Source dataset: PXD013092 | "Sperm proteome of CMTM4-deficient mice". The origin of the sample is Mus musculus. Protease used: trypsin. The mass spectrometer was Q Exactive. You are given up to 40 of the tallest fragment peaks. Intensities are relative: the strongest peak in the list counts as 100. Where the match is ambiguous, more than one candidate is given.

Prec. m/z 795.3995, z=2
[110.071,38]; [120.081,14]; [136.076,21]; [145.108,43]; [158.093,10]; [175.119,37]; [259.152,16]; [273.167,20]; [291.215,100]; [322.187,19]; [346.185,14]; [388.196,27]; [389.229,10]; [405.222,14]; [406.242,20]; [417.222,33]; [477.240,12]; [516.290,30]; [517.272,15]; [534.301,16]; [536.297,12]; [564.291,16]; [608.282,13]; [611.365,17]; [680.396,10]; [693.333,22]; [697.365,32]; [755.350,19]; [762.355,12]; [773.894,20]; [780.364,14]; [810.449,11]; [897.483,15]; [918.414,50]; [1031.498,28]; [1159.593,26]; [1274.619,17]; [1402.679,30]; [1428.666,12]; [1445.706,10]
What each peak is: y1 +K(itraq4) (291.215) | y2 +D (406.242) | y3 +Q (534.301) | y4 +Y (697.365) | y5 +L (810.449) | y6 +S (897.483) | b1 +(itraq4)-N (259.152) | b2 +S (346.185) | b3 +A (417.222) | b4 +F (564.291) | b5 +E (693.333) | b6 +S (780.364) | y3-H2O (516.290) | y3-NH3 (517.272) | b6-H2O (762.355) | a3 (389.229) | a4 (536.297) | immonium F (120.081) | immonium Y (136.076) | tag ion (145.108)
Peptide matches:
1. (itraq4)-NSAFESLYQDK(itraq4) (probable)
Mods: an iTRAQ 4-plex tag on the N-terminus and an iTRAQ 4-plex tag on K11
Calculated monoisotopic mass: 1588.7977 Da
Backbone bonds with an ion: 10 of 10
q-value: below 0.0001
Source protein: U5 small nuclear ribonucleoprotein 200 kDa helicase (Snrnp200, Q6P4T2)
Protein's organism: Mus musculus
Precursor neutral mass: 1588.784 Da
Stretches of unproven order: none